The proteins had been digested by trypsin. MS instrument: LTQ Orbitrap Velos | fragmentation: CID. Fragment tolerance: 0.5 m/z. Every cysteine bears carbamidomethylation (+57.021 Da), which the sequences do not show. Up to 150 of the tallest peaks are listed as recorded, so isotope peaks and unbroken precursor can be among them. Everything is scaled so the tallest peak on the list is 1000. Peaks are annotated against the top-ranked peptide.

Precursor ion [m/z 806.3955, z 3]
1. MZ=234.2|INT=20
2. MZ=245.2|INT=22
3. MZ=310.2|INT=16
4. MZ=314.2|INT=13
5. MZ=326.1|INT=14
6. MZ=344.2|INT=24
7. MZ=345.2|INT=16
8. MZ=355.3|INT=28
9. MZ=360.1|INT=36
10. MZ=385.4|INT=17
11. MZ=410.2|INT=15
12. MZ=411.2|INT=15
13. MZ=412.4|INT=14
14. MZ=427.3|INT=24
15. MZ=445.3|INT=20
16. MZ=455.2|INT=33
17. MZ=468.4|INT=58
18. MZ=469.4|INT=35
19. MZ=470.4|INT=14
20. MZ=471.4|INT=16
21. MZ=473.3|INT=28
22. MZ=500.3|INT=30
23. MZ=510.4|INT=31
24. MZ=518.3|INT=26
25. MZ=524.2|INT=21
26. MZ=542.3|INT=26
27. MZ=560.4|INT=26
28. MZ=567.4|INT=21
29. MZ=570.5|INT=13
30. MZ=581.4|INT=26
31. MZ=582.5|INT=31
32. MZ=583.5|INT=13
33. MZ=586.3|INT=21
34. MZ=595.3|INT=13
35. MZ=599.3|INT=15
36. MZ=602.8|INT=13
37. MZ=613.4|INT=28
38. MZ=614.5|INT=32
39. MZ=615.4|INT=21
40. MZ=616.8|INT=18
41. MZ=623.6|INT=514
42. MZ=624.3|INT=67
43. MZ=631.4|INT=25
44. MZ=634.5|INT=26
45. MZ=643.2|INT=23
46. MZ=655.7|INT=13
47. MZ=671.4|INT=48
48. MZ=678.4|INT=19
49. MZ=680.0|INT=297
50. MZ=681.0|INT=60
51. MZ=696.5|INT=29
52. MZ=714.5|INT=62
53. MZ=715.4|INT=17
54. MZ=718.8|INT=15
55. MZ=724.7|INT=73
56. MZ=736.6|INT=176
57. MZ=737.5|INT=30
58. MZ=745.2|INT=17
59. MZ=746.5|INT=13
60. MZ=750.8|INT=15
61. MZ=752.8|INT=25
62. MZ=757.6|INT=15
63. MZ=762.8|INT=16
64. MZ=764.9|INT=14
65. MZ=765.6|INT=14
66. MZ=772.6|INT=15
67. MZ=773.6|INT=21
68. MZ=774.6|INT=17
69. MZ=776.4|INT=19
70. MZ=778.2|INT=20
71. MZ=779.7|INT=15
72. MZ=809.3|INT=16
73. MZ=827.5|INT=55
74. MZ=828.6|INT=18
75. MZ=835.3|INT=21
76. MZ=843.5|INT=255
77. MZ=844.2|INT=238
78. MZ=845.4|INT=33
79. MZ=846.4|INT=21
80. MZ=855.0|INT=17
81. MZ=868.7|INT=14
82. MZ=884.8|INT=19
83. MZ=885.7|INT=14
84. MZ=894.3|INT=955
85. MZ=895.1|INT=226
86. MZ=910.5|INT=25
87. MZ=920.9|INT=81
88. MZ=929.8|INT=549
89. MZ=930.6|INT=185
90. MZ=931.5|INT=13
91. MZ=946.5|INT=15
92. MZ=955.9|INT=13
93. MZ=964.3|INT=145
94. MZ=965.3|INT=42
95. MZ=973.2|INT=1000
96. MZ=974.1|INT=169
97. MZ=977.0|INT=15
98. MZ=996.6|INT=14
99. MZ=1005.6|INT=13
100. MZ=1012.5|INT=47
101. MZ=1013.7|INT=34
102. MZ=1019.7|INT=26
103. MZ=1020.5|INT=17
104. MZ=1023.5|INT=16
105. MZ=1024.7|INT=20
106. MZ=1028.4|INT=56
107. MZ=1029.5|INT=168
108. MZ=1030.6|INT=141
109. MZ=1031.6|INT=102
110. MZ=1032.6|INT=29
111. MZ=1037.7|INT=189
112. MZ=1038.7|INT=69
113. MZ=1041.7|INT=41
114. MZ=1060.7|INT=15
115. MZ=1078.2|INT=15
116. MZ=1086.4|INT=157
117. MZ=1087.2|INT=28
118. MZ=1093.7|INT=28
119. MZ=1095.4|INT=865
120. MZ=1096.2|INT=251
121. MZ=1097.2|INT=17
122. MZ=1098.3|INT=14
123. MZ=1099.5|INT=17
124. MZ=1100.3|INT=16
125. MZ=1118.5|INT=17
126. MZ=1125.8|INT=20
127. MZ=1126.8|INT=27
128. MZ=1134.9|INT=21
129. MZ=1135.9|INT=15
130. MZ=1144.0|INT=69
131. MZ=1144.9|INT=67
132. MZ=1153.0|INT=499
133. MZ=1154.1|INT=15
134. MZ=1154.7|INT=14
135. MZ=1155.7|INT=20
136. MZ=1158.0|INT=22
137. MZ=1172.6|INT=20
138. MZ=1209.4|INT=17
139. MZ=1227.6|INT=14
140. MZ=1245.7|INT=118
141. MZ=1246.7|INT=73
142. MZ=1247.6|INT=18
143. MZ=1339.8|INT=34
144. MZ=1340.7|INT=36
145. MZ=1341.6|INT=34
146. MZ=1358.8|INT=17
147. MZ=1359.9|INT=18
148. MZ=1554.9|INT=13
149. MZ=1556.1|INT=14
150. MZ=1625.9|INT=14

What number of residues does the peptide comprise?
Its length is 21 residues.

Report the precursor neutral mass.
Using (m/z − 1.00728) × 3, the mass is 2416.165 Da.

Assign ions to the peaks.
344.2 -> b3, 455.2 -> b4-H2O, 473.3 -> b4, 510.4 -> y8++, 560.4 -> b5, 623.6 -> y10++, 631.4 -> b6, 634.5 -> y5, 680.0 -> y11++, 736.6 -> y12++, 843.5 -> y14++, 894.3 -> y15++, 920.9 -> y16-H2O++ or y16-NH3++, 929.8 -> y16++, 964.3 -> y17-H2O++ or y17-NH3++, 973.2 -> y17++, 1019.7 -> y8, 1020.5 -> y8 M+1, 1037.7 -> y18++, 1086.4 -> y19-H2O++ or y19-NH3++, 1095.4 -> y19++, 1153.0 -> y20++, 1245.7 -> y10, 1246.7 -> y10 M+1

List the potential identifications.
IDDESATITIIPEQQEREDSK
Conf.: very strong
Runners-up: none

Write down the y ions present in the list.
y5, y8, y10, y11, y12, y14, y15, y16, y17, y18, y19 and y20.

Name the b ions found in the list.
b3, b4, b5 and b6.

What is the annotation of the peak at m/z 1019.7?
Ion: y8. m/z: 1019.7. Corresponds to the last 8 residues (QQEREDSK), charge 1+.

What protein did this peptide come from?
P110 membrane protein (p110, Q600G1, Mesomycoplasma hyopneumoniae), residues 1299 to 1319.